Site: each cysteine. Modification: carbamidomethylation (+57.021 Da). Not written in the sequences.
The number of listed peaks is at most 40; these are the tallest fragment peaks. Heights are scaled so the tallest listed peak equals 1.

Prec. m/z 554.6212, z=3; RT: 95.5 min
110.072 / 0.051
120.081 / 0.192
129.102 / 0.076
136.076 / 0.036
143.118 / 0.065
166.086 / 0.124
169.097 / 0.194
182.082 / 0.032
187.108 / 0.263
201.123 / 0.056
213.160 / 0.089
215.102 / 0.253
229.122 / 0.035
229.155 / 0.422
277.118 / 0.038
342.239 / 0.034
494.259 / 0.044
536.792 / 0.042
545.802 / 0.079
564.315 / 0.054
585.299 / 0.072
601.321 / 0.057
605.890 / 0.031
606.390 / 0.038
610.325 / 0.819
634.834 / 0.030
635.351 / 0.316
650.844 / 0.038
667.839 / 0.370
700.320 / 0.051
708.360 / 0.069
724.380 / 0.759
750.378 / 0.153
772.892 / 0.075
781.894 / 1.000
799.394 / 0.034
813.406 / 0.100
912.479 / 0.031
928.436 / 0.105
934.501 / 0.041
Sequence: VDLDERAIDALREF [0.99]
Calculated mass: 1660.8420 Da
Precursor mass error: -0.2 ppm
Explained intensity: 73%
Protein: Heterogeneous nuclear ribonucleoprotein R (HNRNPR, O43390)
Residues: 58-71
Organism: Homo sapiens
Interpreted peaks:
110.072 / 0.051 unknown
120.081 / 0.192 imm F
129.102 / 0.076 unknown
136.076 / 0.036 unknown
143.118 / 0.065 unknown
166.086 / 0.124 y1
169.097 / 0.194 unknown
182.082 / 0.032 unknown
187.108 / 0.263 a2
201.123 / 0.056 unknown
213.160 / 0.089 unknown
215.102 / 0.253 b2
229.122 / 0.035 unknown
229.155 / 0.422 unknown
277.118 / 0.038 y2-H2O
342.239 / 0.034 unknown
494.259 / 0.044 unknown
536.792 / 0.042 unknown
545.802 / 0.079 y9 2+
564.315 / 0.054 y4
585.299 / 0.072 unknown
601.321 / 0.057 y10-H2O 2+
605.890 / 0.031 unknown
606.390 / 0.038 unknown
610.325 / 0.819 y10 2+
634.834 / 0.030 unknown
635.351 / 0.316 y5
650.844 / 0.038 unknown
667.839 / 0.370 y11 2+
700.320 / 0.051 unknown
708.360 / 0.069 unknown
724.380 / 0.759 y12 2+
750.378 / 0.153 y6
772.892 / 0.075 y13-H2O 2+
781.894 / 1.000 y13 2+
799.394 / 0.034 b7
813.406 / 0.100 unknown
912.479 / 0.031 b8
928.436 / 0.105 unknown
934.501 / 0.041 y8

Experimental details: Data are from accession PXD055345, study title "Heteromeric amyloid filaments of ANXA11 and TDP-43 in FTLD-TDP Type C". The sample was taken from Homo sapiens. Sarkosyl-insoluble filaments were extracted from cortex of individuals with FTLD-TDP Type C and analysed by chymotryptic peptide mass spectrometry. The aim was to identify the proteins that make up the filaments, including ANXA11 together with TDP-43. Runs are STAGE-tip peptide fractions from two individuals. Sample details: material: prefrontal cortex, sarkosyl-insoluble filament extract; clinical group: FTLD-TDP type C; extract: sarkosyl-insoluble, chymotrypsin digest; fraction: 3. Digestion of the proteins employed chymotrypsin. The mass spectrometer used was Q Exactive Plus, with HCD as the fragmentation method.